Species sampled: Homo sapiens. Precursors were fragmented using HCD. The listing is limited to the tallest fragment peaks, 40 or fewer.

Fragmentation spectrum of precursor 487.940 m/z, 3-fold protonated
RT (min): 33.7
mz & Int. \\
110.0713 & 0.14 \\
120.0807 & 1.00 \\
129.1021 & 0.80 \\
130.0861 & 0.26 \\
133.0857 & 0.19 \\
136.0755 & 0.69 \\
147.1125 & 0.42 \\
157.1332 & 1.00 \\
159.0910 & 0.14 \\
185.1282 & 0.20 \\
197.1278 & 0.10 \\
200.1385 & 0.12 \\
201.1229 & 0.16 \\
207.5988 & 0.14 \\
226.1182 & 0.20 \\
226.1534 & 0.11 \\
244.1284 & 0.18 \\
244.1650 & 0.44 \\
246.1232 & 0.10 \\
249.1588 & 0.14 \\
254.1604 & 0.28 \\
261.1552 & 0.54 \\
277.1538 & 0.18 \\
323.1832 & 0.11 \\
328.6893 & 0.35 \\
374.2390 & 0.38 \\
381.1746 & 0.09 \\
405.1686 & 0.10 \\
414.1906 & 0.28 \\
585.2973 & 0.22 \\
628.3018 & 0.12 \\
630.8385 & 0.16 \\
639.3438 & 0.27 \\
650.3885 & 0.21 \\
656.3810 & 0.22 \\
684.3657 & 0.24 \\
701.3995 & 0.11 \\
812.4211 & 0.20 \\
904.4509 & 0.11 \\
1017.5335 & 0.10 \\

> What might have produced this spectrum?
ALDREVQYLLNK
Assignment confidence: 99%

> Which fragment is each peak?
* 147.1125 = y1
* 261.1552 = y2
* 374.2390 = y3
* 244.1650 = y4²⁺
* 650.3885 = y5
* 639.3438 = y10²⁺
* 185.1282 = b2
* 585.2973 = b5
* 684.3657 = b6
* 812.4211 = b7
* 129.1021 = y1-H2O
* 130.0861 = y1-NH3
* 244.1284 = y2-NH3
* 157.1332 = a2
* 249.1588 = int YL-CO
* 277.1538 = int YL
* 136.0755 = immonium Y

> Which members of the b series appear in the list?
b2, b5, b6 and b7.

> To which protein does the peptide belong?
Hypoxia up-regulated protein 1 (HYOU1, Q9Y4L1), residues 897 to 908.

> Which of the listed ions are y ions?
y1, y2, y3, y4, y5 and y10.

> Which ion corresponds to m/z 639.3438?
The ion observed at m/z 639.3438 is y10²⁺. It represents the last 10 residues (DREVQYLLNK), charge 2+.